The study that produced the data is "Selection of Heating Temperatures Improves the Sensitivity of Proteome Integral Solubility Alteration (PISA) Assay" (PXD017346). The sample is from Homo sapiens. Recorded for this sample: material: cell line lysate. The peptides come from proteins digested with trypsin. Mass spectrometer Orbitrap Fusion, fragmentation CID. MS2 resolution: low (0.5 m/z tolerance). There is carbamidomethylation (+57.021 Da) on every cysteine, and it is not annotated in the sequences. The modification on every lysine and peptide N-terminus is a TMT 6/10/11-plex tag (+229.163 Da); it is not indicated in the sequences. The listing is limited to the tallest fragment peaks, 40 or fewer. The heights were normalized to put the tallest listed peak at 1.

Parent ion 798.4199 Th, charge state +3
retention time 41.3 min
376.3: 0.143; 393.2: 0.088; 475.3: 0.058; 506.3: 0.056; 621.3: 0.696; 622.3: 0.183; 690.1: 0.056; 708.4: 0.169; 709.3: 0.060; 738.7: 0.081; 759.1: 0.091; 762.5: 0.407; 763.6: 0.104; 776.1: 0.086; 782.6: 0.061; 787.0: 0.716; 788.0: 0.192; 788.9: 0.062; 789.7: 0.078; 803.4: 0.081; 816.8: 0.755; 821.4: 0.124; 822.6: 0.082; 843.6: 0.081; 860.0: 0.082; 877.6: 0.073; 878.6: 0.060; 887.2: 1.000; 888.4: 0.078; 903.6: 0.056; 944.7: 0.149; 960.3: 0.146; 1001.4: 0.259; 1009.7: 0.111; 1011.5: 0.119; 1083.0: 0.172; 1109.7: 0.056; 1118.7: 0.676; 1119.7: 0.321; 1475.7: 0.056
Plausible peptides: {"YLDSIPPGQYMDSSLVK with a sodium ion in place of a proton (+21.982 Da) (unlocalised)": "probable, 90%"}
Species: Homo sapiens
Peak assignments:
376.3: 0.143 [y1+]; 393.2: 0.088 [b1+]; 475.3: 0.058 [y2+]; 506.3: 0.056 [b2+]; 621.3: 0.696 [b3+]; 622.3: 0.183 [b3+ 13C]; 690.1: 0.056 [y10++]; 708.4: 0.169 [b4+]; 709.3: 0.060 [b4+ 13C]; 738.7: 0.081 [unassigned]; 759.1: 0.091 [unassigned]; 762.5: 0.407 [y5+]; 763.6: 0.104 [y5+ 13C]; 776.1: 0.086 [unassigned]; 782.6: 0.061 [unassigned]; 787.0: 0.716 [y12++]; 788.0: 0.192 [unassigned]; 788.9: 0.062 [unassigned]; 789.7: 0.078 [unassigned]; 803.4: 0.081 [b5-H2O+]; 816.8: 0.755 [b12++]; 821.4: 0.124 [b5+]; 822.6: 0.082 [b5+ 13C]; 843.6: 0.081 [y13++]; 860.0: 0.082 [b13++]; 877.6: 0.073 [unassigned]; 878.6: 0.060 [unassigned]; 887.2: 1.000 [y14++]; 888.4: 0.078 [unassigned]; 903.6: 0.056 [b14++]; 944.7: 0.149 [y15++]; 960.3: 0.146 [b15++]; 1001.4: 0.259 [y16++]; 1009.7: 0.111 [b16++]; 1011.5: 0.119 [unassigned]; 1083.0: 0.172 [unassigned]; 1109.7: 0.056 [unassigned]; 1118.7: 0.676 [unassigned]; 1119.7: 0.321 [unassigned]; 1475.7: 0.056 [y11+]